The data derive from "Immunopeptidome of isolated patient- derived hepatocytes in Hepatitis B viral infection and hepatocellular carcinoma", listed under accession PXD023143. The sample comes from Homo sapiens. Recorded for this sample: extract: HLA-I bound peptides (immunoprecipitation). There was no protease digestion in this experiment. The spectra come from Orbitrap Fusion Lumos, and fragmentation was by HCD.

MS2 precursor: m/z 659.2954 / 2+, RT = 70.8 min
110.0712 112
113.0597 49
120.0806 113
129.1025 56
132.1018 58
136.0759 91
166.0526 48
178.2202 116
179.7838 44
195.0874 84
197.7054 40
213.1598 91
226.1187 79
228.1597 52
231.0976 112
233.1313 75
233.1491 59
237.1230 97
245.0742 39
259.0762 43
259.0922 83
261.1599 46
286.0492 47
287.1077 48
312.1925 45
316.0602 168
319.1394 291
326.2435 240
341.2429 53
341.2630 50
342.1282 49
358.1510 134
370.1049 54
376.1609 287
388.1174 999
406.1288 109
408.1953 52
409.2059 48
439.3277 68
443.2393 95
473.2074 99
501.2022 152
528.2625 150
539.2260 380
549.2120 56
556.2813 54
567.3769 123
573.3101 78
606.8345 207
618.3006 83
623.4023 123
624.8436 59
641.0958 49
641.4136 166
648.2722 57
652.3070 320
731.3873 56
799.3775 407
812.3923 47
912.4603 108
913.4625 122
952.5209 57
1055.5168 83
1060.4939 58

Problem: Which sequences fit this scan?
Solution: {"EEM[+15.9949]LFIYGHY": "99%"}

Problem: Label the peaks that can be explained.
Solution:
b3-H2O: 388.1174
y6: 799.3775
y4: 539.2260
y5: 652.3070
y2: 319.1394
y3: 376.1609
b4-H2O: 501.2022
y3-H2O: 358.1510
y7 M+1: 913.4625
imm. F: 120.0806
imm. H: 110.0712
a2: 231.0976
b3: 406.1288
y7: 912.4603
imm. Y: 136.0759
internal-GH: 195.0874
b2: 259.0922
b5-H2O: 648.2722
internal-M[+15.9949]LF: 408.1953
b3-CH4SO: 342.1282
internal-LF: 261.1599